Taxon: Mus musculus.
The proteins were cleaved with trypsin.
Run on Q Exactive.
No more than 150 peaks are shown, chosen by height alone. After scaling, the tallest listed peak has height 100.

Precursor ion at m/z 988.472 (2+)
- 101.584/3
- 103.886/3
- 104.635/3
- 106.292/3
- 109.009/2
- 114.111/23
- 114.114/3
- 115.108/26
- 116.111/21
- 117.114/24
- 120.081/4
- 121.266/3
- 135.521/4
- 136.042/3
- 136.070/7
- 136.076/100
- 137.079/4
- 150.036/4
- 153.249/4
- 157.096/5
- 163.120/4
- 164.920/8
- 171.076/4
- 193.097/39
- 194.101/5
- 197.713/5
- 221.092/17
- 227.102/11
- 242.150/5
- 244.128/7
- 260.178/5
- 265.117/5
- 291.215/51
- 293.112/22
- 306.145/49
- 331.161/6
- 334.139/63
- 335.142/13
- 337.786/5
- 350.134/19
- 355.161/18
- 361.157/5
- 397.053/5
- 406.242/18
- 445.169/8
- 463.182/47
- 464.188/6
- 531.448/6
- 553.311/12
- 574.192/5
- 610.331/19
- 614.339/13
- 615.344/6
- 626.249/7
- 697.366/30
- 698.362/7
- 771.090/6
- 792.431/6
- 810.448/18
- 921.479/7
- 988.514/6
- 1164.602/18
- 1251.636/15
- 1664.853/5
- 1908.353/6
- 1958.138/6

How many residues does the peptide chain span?
16 residues in total.

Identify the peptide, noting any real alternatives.
[Acetyl]-AGYEYVSPEQLSGFDK[iTRAQ4plex], probability 99%

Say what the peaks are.
136.076 immonium Y, 334.139 b3, 291.215 y1, 306.145 a3, 463.182 b4, 193.097 internal GY-CO, 697.366 y5, 115.108 tag reporter, 117.114 tag reporter, 114.111 tag reporter, 293.112 internal YE, 116.111 tag reporter, 350.134 internal GYE, 610.331 y4, 406.242 y2, 810.448 y6, 1164.602 y9, 355.161 internal PEQ, 221.092 internal GY, 1251.636 y10, 335.142 b3 13C, 553.311 y3, 227.102 internal PE, 445.169 b4-H2O, 626.249 b5, 921.479 y7-NH3, 464.188 b4 13C, 792.431 y6-H2O, 265.117 internal YE-CO, 242.150 internal QL, 194.101 internal GY-CO 13C, 120.081 immonium F, 171.076 b2, 137.079 immonium Y 13C, 114.114 tag reporter